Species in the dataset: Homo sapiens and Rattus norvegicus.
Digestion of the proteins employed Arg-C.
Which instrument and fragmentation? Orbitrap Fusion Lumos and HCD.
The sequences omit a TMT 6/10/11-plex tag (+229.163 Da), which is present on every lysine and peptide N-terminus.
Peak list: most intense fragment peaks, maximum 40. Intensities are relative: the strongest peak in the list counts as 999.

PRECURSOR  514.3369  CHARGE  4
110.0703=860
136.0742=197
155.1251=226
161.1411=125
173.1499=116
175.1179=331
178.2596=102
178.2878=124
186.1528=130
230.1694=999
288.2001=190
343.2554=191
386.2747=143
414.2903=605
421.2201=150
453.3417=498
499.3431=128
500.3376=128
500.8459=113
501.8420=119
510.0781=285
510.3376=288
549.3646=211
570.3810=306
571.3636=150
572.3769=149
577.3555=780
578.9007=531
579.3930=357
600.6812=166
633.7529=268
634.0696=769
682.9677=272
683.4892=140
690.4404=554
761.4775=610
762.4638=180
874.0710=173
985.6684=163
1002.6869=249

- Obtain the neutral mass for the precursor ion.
  The neutral mass is 2053.318 Da, from (m/z − 1.00728) × 4.

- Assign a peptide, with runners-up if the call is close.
  LAYIAHPKLGKR
Chance of being right: 0.99

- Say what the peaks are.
  110.0703: imm(H)
136.0742: imm(Y)
175.1179: y1
230.1694: tag ion
343.2554: b1
414.2903: b2
510.0781: precursor-NH3++++
549.3646: a3
571.3636: y11+++
572.3769: y3-NH3
577.3555: b3
578.9007: y6++
690.4404: b4
761.4775: b5

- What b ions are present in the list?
  b1, b2, b3, b4 and b5.

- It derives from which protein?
  Large ribosomal subunit protein eL29 (RPL29, P47914, Homo sapiens), residues 96 to 107.